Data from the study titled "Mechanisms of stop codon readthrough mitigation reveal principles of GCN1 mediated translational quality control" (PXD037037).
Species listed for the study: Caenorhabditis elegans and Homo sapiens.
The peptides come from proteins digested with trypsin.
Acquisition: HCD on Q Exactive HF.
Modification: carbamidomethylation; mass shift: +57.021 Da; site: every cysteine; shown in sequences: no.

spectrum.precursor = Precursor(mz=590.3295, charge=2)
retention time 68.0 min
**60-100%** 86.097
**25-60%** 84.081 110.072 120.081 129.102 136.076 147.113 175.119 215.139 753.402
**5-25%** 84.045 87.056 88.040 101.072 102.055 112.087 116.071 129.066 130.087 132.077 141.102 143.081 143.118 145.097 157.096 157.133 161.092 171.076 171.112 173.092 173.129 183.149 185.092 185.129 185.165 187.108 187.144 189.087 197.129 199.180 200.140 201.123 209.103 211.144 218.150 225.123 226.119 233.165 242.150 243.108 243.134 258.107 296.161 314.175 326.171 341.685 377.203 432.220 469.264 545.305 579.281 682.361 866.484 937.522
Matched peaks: y(1) at 175.119, y(3) at 432.220, y(4) at 545.305, y(5) at 682.361, y(5)(2+) at 341.685, y(6) at 753.402, y(6)(2+) at 377.203, y(7) at 866.484, y(8) at 937.522, y(8)(2+) at 469.264, b(2) at 243.134, b(3) at 314.175, b(2)-18 at 225.123, b(3)-18 at 296.161, a(1) at 102.055, a(2) at 215.139, internal IA-28 at 157.133, internal IA at 185.129, internal AH at 209.103, internal LQ at 242.150, internal QE at 258.107, imm(E-18) at 84.045, imm(L/I) at 86.097, imm(Q) at 101.072, imm(H) at 110.072, imm(R-17) at 112.087
Leading candidate: EIALAHLQER (near certain)
PTMs: none
Formula: C51H86N16O16
Theoretical neutral mass: 1178.6408 Da
Cleavages seen: 7 of 9
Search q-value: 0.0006
From protein: Uncharacterized protein (tag-281, Q9U3J3)
Protein positions: 30-39
Order taken from the database: E1-I2, Q8-E9